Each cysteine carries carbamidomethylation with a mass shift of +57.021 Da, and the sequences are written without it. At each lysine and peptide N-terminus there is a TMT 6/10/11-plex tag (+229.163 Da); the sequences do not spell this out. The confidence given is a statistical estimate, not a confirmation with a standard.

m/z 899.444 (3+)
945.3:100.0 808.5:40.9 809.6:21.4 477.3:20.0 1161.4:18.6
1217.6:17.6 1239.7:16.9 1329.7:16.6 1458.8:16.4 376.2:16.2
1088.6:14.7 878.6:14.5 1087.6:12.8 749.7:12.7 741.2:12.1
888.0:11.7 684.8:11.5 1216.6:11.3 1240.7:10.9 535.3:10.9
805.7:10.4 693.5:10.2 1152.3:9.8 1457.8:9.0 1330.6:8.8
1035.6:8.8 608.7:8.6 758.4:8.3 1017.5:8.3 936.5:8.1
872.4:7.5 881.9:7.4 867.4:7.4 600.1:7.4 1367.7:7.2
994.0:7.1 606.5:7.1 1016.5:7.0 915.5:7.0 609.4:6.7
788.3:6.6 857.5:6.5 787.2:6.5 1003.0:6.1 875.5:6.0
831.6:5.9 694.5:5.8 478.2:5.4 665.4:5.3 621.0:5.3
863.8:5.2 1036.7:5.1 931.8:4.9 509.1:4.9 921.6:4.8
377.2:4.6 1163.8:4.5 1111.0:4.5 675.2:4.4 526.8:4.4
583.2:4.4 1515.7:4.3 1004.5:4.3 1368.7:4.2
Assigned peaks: 376.2 [y1+] | 477.3 [y2+] | 606.5 [y3+] | 693.5 [y4+] | 808.5 [y5+] | 921.6 [y6+] | 1035.6 [y7+] | 1239.7 [y9+] | 1367.7 [y10+] | 684.8 [y10++] | 741.2 [y11++] | 805.7 [y12++] | 915.5 [b6+] | 1016.5 [b7+] | 1087.6 [b8+] | 1216.6 [b9+] | 1329.7 [b10+] | 665.4 [b10++] | 1457.8 [b11+] | 831.6 [b13++] | 945.3 [b15++] | 1017.5 [y7-H2O+] | 1152.3 [b19-H2O++] | 377.2 [y1+ M+1] | 478.2 [y2+ M+1] | 694.5 [y4+ M+1] | 809.6 [y5+ M+1] | 1036.7 [y7+ M+1] | 1240.7 [y9+ M+1] | 1330.6 [b10+ M+1] | 1368.7 [y10+ M+1]
Peptide: EEQGNQTAELQGM[Oxidation]NIDSETK (99%)
Modified residues: oxidation on M13; Monoisotopic mass: 2695.3012 Da; Matched intensity: 61%; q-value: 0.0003; Measured neutral mass: 2695.310 Da

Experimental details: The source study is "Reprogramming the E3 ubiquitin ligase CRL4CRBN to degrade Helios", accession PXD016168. The biological material was derived from Homo sapiens. Experimental condition: run type: fraction series; strain: Jurkat; material: cells; health: T-cell acute lymphoblastic leukemia cell line; time: 4 hours; tmt channels: vehicle (DMSO) x3, ALV1 1 µM, ALV2 1 µM; fraction: 9. Enzyme used for proteolysis: trypsin. Data were collected with CID fragmentation on Orbitrap Fusion Lumos. Expect fragment mass errors of up to 0.5 m/z.